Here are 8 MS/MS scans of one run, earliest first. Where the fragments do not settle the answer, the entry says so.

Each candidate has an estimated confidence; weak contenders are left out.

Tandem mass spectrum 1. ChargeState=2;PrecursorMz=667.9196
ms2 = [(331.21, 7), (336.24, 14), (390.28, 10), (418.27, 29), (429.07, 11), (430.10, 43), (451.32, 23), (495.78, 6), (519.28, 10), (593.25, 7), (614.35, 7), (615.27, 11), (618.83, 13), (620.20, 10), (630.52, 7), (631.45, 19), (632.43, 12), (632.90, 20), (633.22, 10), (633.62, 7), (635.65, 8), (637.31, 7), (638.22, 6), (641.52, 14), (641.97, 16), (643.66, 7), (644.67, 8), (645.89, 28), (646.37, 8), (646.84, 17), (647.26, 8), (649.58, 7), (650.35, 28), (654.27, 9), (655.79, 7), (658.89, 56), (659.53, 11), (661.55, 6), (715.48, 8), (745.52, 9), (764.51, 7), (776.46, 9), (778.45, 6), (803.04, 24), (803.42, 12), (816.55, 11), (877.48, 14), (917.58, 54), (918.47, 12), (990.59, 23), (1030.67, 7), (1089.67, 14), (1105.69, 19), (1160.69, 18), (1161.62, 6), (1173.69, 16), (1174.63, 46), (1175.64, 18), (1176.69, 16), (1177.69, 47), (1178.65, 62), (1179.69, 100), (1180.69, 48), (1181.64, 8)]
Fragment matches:
- y(7), 715.48
- y(8) +T, 816.55
- y(9) +T, 917.58
- b(1) +[TMTpro]-L, 418.27
- b(2) +T, 519.28
- b(5) +TGT, 778.45
- b(6) +V, 877.48
- b(7) +L, 990.59
- b(8) +V, 1089.67
- b(9) +A, 1160.69
- a(1), 390.28
- parent-H2O 2+, 658.89
- y(9) isotope, 918.47
- b(9) isotope, 1161.62
Best hit: [TMTpro]-LTTGTVLVAR
Conf.: 99%

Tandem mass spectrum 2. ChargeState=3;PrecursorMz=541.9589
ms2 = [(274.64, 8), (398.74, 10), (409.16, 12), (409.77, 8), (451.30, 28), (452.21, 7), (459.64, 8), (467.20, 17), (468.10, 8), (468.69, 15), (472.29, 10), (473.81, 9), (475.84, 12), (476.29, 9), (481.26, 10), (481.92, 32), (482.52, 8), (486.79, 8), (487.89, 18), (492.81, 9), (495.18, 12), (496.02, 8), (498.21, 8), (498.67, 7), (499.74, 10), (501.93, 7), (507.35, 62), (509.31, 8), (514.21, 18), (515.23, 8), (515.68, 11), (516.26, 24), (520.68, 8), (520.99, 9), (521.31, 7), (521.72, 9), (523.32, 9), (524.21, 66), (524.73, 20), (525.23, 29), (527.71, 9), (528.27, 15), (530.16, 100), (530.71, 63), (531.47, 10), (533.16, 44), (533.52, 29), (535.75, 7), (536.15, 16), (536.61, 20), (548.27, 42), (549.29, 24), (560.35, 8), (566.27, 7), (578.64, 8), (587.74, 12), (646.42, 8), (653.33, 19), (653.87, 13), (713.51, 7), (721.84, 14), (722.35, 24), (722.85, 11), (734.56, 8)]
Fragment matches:
- y(3) +LRY, 451.30
- y(4) +P, 548.27
- y(4) 2+, 274.64
- b(2) +[TMTpro]-ID, 533.16
- b(3) +I, 646.42
- b(11) 2+, 721.84
- y(4)-H2O or b(8)-H2O 2+, 530.16
- parent-H2O 3+, 536.15
- y(3) isotope, 452.21
Best hit: [TMTpro]-IDINGDGSPLRY
Conf.: 40%
Not ruled out: other [60%]

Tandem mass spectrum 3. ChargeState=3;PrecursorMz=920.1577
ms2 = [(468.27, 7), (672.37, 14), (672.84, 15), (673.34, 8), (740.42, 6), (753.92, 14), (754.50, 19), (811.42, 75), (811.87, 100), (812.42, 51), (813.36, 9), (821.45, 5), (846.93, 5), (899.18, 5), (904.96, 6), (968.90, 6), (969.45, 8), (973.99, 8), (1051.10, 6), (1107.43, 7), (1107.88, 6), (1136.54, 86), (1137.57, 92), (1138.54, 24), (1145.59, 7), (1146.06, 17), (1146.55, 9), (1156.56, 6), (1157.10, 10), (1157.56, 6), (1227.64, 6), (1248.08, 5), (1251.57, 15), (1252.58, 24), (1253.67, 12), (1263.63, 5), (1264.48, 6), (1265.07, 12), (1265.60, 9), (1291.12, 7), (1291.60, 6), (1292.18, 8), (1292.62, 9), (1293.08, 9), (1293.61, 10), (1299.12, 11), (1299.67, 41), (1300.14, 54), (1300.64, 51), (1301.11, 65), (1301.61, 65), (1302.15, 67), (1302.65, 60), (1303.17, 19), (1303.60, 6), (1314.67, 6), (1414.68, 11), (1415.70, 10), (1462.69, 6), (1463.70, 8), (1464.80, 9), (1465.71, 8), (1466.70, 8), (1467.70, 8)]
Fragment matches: no ion series assigned
Best hit: not identified

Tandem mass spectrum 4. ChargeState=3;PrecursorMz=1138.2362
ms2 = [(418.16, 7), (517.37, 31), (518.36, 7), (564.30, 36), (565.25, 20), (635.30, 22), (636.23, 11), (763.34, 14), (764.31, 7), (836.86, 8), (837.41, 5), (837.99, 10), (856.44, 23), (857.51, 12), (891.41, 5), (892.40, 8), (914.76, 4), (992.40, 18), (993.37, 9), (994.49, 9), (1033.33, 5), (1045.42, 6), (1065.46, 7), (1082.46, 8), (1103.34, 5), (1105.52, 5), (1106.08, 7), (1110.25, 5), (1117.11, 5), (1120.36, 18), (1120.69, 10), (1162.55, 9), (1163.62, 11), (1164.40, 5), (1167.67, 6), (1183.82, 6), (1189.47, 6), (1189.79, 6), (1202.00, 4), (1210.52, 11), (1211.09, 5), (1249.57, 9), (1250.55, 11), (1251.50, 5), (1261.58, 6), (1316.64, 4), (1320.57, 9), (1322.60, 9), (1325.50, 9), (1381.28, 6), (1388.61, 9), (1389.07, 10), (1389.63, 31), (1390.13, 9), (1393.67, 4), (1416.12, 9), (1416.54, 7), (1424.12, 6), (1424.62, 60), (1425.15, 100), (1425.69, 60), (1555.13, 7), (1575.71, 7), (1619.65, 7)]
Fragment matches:
- y(4), 564.30
- y(5) +A, 635.30
- y(6) +Q, 763.34
- y(7) +Q, 891.41
- y(8) +T, 992.40
- y(9) +L, 1105.52
- y(10) +G, 1162.55
- y(11) +S, 1249.57
- y(12) +A, 1320.57
- y(19) 2+, 1065.46
- b(1) +[TMTpro]-I, 418.16
- b(2) +V, 517.37
- b(6), 856.44
- b(9) +PTL, 1167.67
- b(21) 2+, 1210.52
- b(24) 2+ +TQQ, 1389.07
- b(25) 2+ +A, 1424.62
- b(2) isotope, 518.36
- y(5) isotope, 636.23
- y(6) isotope, 764.31
- b(6) isotope, 857.51
- y(8) isotope, 993.37
Best hit: [TMTpro]-IVPGGQPTLDDQFMSEAASGLTQQAPYER as its M+2 isotope
Conf.: 90%
Not ruled out: [TMTpro]-IVPGGQPTLDDQ[Deamidated]FMSEAASGLTQQAPYER as its M+1 isotope [5%]
Either deamidation, or the instrument picked a heavier isotope.

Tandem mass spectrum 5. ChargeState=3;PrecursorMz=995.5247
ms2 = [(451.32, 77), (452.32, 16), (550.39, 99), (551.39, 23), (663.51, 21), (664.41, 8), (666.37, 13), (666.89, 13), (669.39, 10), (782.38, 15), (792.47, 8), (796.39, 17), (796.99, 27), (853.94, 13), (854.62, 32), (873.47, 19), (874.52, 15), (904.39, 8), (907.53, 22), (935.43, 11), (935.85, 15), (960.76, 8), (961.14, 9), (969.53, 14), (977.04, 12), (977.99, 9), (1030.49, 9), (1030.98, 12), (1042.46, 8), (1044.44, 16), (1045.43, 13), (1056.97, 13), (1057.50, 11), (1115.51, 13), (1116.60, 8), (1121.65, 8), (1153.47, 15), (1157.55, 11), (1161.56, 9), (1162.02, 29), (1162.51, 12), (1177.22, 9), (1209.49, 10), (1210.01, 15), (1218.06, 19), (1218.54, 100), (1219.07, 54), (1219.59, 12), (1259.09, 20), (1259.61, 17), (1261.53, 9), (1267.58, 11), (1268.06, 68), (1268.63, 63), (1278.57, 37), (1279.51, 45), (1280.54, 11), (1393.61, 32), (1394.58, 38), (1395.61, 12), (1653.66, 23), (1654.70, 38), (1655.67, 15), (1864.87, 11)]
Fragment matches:
- y(1) +K[TMTpro], 451.32
- y(2) +V, 550.39
- y(3) +I, 663.51
- y(4) +E, 792.47
- y(5) +D, 907.53
- y(7) +TL, 1121.65
- y(9) 2+ +PL, 666.37
- y(11) 2+ +PY, 796.39
- y(12) 2+ +D, 853.94
- y(13) 2+ +Y, 935.85
- y(16) 2+ +GNA, 1056.97
- b(9), 873.47
- b(11) +GN, 1044.44
- b(12) +A, 1115.51
- b(13) +Y, 1278.57
- b(14) +D, 1393.61
- b(16) +PY, 1653.66
- b(22) 2+, 1162.02
- b(23) 2+ +I, 1218.54
- b(24) 2+ +V, 1268.06
- b(13)-NH3, 1261.53
- b(20)-H2O 2+, 1030.49
- y(1) isotope, 452.32
- y(2) isotope, 551.39
- y(3) isotope, 664.41
- b(11) isotope, 1045.43
- b(12) isotope, 1116.60
Best hit: NTPGVTGFVGNAYDPYPLTLDEIVK[TMTpro]
Conf.: 99%

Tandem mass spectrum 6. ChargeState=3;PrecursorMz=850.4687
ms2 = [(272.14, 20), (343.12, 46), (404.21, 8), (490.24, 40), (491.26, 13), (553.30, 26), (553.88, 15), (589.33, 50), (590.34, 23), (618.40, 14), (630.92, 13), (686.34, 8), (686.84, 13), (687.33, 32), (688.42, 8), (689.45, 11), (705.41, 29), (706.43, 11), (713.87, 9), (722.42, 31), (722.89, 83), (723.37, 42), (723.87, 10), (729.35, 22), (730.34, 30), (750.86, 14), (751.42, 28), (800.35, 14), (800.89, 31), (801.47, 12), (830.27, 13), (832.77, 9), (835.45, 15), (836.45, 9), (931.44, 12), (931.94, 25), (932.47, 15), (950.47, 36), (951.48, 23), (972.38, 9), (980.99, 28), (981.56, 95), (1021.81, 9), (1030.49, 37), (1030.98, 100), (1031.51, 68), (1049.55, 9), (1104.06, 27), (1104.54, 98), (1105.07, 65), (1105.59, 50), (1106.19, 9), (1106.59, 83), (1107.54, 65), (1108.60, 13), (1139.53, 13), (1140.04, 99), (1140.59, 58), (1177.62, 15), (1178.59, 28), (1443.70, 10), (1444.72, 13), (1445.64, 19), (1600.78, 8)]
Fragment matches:
- y(2) +PR, 272.14
- y(3) +A, 343.12
- y(4) +F, 490.24
- y(5) +V, 589.33
- y(6) +V, 688.42
- y(7) +F, 835.45
- y(8) +D, 950.47
- y(9) +V, 1049.55
- y(10) +G, 1106.59
- y(10) 2+, 553.88
- y(11) +A, 1177.62
- y(14) +PGL, 1444.72
- y(14) 2+, 723.37
- b(1) +[TMTpro]-V, 404.21
- b(3) +LT, 618.40
- b(4) +S, 705.41
- b(11) 2+, 687.33
- b(12) +A, 1443.70
- b(12) 2+, 722.42
- b(13) 2+ +G, 750.86
- b(14) 2+ +V, 800.89
- b(16) 2+ +DF, 931.94
- b(17) 2+ +V, 980.99
- b(18) 2+ +V, 1030.98
- b(19) 2+ +F, 1104.54
- b(20) 2+ +A, 1140.04
- y(8)-H2O, 932.47
- y(9)-H2O, 1031.51
- y(4) isotope, 491.26
- y(5) isotope, 590.34
- b(4) isotope, 706.43
- y(7) isotope, 836.45
- y(8) isotope, 951.48
- y(10) isotope, 1107.54
Best hit: [TMTpro]-VLTSPSDTPGLAGVDFVVFAPR
Conf.: 99%

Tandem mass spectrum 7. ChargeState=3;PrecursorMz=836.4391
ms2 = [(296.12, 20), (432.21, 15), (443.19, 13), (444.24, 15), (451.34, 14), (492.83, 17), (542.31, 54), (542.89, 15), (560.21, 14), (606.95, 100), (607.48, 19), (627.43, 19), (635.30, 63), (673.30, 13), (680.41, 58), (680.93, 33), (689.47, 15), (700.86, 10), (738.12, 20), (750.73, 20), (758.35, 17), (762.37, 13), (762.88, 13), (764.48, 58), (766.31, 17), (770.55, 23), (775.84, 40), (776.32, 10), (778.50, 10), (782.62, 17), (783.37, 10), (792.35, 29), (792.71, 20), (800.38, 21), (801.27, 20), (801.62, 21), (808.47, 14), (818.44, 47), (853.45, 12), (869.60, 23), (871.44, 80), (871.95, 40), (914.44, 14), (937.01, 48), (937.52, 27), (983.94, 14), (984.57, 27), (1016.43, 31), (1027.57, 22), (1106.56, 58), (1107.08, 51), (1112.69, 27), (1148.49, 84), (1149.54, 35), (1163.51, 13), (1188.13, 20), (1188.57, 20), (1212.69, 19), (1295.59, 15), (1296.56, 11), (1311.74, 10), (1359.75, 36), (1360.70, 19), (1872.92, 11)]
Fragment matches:
- y(2) +YN, 296.12
- y(5) +PEI, 635.30
- y(6) +M, 766.31
- y(10), 1148.49
- y(11) +F, 1295.59
- b(5), 770.55
- b(6) +V, 869.60
- b(7) +D, 984.57
- b(7) 2+, 492.83
- b(8) 2+ +V, 542.31
- b(9) +E, 1212.69
- b(9) 2+, 606.95
- b(10) +F, 1359.75
- b(10) 2+, 680.41
- b(12) 2+ +PV, 778.50
- b(14) 2+ +DA, 871.44
- b(15) +M, 1872.92
- b(15) 2+, 937.01
- b(18) 2+ +PEI, 1106.56
- b(19) 2+ +Y, 1188.57
- y(10) isotope, 1149.54
- y(11) isotope, 1296.56
- b(10) isotope, 1360.70
Best hit: [TMTpro]-VIGPVVDVEFPVDAMPEIYN
Conf.: 90%

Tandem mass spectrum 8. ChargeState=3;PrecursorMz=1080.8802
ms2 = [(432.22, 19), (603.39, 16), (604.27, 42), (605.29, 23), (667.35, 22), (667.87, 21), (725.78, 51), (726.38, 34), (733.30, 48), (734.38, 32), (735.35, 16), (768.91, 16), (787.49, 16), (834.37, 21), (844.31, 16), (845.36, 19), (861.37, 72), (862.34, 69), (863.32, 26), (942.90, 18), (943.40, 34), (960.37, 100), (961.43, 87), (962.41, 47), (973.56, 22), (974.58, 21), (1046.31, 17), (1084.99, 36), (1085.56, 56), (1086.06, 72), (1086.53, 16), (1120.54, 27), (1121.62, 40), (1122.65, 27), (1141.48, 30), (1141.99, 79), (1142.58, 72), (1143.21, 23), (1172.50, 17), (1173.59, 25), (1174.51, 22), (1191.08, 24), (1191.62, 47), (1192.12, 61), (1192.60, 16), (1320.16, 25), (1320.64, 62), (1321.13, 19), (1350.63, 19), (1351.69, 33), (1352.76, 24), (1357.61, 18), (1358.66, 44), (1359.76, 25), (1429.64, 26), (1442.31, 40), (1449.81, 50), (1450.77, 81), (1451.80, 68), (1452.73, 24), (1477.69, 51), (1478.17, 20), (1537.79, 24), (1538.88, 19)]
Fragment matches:
- y(4), 432.22
- y(6) +GD, 604.27
- y(7) +E, 733.30
- y(8) +Q, 861.37
- y(9) +V, 960.37
- y(11) +VI, 1172.50
- y(13) +GQ, 1357.61
- b(3) +[TMTpro]-VAQ, 603.39
- b(5) +LA, 787.49
- b(7) +DA, 973.56
- b(8) +F, 1120.54
- b(10) +TE, 1350.63
- b(11) +V, 1449.81
- b(12) 2+ +S, 768.91
- b(15) 2+ +FEA, 942.90
- b(18) 2+ +GQV, 1084.99
- b(19) 2+ +I, 1141.48
- b(20) 2+ +V, 1191.08
Best hit: [TMTpro]-VAQLADAFTEVSFEAGQVIVQEGDAADR
Conf.: 90%

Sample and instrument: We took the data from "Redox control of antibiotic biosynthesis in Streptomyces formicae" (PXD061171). The analysed material came from Streptomyces formicae. Sample details: material: whole-cell biomass; medium: SFM agar; time: 5 days growth. Digest: trypsin. The spectra come from Orbitrap Eclipse, and fragmentation was by CID. Expect fragment mass errors of up to 0.5 m/z.